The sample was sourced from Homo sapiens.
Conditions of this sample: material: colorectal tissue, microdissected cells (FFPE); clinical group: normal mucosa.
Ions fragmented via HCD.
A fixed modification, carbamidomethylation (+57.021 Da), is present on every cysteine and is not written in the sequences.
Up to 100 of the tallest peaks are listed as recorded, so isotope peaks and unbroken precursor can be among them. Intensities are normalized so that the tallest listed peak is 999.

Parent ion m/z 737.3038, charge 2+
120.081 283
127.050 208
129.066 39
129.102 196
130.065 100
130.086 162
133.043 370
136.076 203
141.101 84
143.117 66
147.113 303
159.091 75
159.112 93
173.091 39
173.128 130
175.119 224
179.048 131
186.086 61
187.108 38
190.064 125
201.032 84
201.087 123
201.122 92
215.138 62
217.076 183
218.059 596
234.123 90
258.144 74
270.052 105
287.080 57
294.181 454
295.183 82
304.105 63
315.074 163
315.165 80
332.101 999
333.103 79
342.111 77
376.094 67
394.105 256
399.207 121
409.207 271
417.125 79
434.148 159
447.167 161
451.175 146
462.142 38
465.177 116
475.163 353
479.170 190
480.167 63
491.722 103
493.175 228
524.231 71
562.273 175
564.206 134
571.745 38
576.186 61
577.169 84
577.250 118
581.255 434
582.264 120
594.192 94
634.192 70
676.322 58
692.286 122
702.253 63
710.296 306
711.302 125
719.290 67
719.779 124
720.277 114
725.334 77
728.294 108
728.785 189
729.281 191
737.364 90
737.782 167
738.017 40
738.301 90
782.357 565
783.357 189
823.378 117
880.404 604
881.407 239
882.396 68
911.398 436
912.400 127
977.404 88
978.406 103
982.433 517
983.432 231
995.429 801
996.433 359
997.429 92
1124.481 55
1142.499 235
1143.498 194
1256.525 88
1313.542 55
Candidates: {"CGNFN[Deamidated]GLEGDDFK": "near certain, 99%"}
Modified residues: deamidation on N5
Molecular formula: C62H88N16O24S
Error: +3.6 ppm
Explained intensity: 55%
Taxon: Homo sapiens
Precursor neutral mass: 1472.593 Da
Residues the ladder does not order: C1-G2
Ion assignments: 332.101 = b3, 995.429 = y9, 880.404 = y8, 218.059 = b2, 294.181 = y2, 581.255 = y5, 133.043 = a1, 996.433 = y9 isotope, 710.296 = y6, 147.113 = y1, 120.081 = imm F, 409.207 = y3, 881.407 = y8 isotope, 1142.499 = y10, 129.102 = y1-H2O, 1143.498 = y10 isotope, 729.281 = precursor-NH3++ isotope, 479.170 = b4, 728.785 = precursor-NH3++, 315.074 = b3-NH3, 130.086 = y1-NH3, 451.175 = a4, 711.302 = y6 isotope, 190.064 = a2, 692.286 = y6-H2O, 582.264 = y5 isotope, 823.378 = y7, 728.294 = precursor-H2O++, 978.406 = y9-NH3, 594.192 = b5, 997.429 = y9 2nd isotope, 1256.525 = y11, 577.169 = b5-NH3, 295.183 = y2 isotope, 333.103 = b3 isotope, 417.125 = int EGDD, 524.231 = y4, 634.192 = b6-NH3, 304.105 = a3, 576.186 = b5-H2O, 1124.481 = y10-H2O, 462.142 = b4-NH3, 571.745 = y10++